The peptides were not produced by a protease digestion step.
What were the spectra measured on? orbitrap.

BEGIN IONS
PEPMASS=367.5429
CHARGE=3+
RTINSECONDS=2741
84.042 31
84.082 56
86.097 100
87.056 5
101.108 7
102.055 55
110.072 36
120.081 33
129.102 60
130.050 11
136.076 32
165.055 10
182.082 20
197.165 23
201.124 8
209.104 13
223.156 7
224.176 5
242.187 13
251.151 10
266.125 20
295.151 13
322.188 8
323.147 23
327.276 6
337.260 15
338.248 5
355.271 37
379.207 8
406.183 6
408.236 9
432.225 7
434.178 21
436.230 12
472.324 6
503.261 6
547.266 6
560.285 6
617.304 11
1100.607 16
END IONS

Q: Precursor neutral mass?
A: The neutral mass is 1099.607 Da, from (m/z − 1.00728) × 3.

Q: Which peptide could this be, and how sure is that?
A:
1. KLIEGGAHIY (near certain, 99%)

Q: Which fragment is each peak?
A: 84.082 is imm K-NH3 | 86.097 is imm L/I | 101.108 is a1 | 102.055 is imm E | 110.072 is imm H | 136.076 is imm Y | 182.082 is y1 | 224.176 is b2-H2O | 242.187 is b2 | 266.125 is internal-GAH | 322.188 is internal-AHI | 323.147 is internal-GGAH | 327.276 is a3 | 337.260 is b3-H2O | 338.248 is b3-NH3 | 355.271 is b3 | 379.207 is internal-GAHI | 432.225 is y3 | 503.261 is y4 | 560.285 is y5 | 617.304 is y6 | 1100.607 is precursor